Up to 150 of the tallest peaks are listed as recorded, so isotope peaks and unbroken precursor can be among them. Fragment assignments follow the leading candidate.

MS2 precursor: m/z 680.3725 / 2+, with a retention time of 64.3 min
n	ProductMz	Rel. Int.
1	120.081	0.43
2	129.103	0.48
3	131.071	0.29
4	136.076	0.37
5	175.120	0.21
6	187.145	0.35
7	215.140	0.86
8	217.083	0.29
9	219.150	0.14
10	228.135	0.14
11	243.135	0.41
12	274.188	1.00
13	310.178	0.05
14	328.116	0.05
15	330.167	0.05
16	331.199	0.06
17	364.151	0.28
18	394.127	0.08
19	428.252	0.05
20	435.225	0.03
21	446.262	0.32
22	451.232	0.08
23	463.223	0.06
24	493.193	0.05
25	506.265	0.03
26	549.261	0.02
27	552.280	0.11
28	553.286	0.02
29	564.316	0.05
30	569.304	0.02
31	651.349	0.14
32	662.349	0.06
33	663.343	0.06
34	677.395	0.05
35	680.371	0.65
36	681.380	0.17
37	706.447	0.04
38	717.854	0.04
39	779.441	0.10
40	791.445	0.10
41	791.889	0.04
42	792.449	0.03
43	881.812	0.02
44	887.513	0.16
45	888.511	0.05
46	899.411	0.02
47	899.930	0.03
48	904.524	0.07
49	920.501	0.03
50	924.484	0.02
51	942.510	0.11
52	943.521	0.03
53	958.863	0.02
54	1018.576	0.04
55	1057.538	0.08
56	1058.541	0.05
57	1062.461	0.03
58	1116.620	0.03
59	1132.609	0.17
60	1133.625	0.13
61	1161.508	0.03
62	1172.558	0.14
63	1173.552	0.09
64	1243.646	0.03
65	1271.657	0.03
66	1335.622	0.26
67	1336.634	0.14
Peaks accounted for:
680.371  precursor++
120.081  immonium F
175.120  y1
1132.609  y9
887.513  y7-NH3
228.135  b2
552.280  b5-NH3
791.445  y6
451.232  y3
904.524  y7
564.316  y4
677.395  y5
888.511  y7-NH3 isotope
1018.576  y8
792.449  y6 isotope
1243.646  y10-NH3
569.304  b5
553.286  b5-NH3 isotope
Candidate peptides:
1. VQNNLNLIFER (confidence 0.99)
PTMs: none | Molecular formula: C60H98N18O18 | Share of listed intensity explained: 25% | Backbone bonds with an ion: 8 of 10 | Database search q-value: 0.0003 | Source protein: Erythrocyte binding antigen-181 (PF3D7_0102500, Q8I2B4) | Location: 544-554 | Species: Plasmodium falciparum | Order not fixed by the main ion series: V1-Q2, F9-E10

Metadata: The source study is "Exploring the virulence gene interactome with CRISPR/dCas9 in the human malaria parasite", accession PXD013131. The sample under study is from Plasmodium falciparum 3D7. Digestion protease: trypsin. The instrument in this experiment was Q Exactive HF-X; ions were fragmented by HCD.